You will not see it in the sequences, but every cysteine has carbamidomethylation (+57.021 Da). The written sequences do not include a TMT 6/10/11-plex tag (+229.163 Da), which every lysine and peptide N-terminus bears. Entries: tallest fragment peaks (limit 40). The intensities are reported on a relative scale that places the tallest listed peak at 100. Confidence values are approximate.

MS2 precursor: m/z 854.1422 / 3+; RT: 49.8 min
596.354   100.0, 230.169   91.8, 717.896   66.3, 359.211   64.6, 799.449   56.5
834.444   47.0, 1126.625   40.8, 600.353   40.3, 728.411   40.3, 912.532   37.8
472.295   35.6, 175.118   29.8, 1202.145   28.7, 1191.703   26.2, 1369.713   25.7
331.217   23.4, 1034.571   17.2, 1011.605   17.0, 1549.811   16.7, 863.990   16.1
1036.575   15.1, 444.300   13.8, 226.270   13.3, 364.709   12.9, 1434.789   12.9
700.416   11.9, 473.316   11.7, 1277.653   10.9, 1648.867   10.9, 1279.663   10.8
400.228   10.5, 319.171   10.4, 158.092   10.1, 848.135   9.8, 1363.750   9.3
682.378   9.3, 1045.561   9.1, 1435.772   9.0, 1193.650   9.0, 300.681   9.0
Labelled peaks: 158.09 (y(1)-17); 175.12 (y(1)); 230.17 (intact tag); 319.17 (y(3)); 331.22 (a(1)); 359.21 (b(1)); 400.23 (y(4)-18); 444.30 (a(2)); 472.30 (b(2)); 596.35 (y(9)^2); 600.35 (b(3)); 682.38 (y(11)^2); 700.42 (a(4)); 717.90 (y(12)^2); 728.41 (b(4)); 799.45 (b(5)); 834.44 (y(8)); 848.14 (precursor-18^3); 863.99 (b(12)^2); 912.53 (b(6)); 1011.61 (b(7)); 1126.63 (b(8)); 1191.70 (y(9)); 1193.65 (b(19)^2); 1363.75 (y(11)); 1369.71 (b(11)); 1434.79 (y(12)); 1549.81 (y(13)); 1648.87 (y(14))
Possible identities:
1. EIQQALVDAGDKPATFVGSR | 0.99
Mods: only the fixed ones
Molecular formula: C107[13C]8H188N28[15N]2O35
Calculated monoisotopic mass: 2559.4062 Da
Precursor mass error: -0.6 ppm
Share of listed intensity explained: 86%
Backbone bonds with an ion: 13 of 19
Neutral mass: 2559.405 Da
Residues whose order the peaks leave open: G10-D11, P13-V17, G18-S19

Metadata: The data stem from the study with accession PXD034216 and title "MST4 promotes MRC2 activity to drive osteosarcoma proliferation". Source species: Homo sapiens. Experimental condition: strain: SaOS-2; material: osteosarcoma cells; tmt mix: MST4 overexpression and empty vector control, three replicates each. Protein digestion was performed with trypsin. Instrument used: Orbitrap Fusion. Fragmentation used: HCD.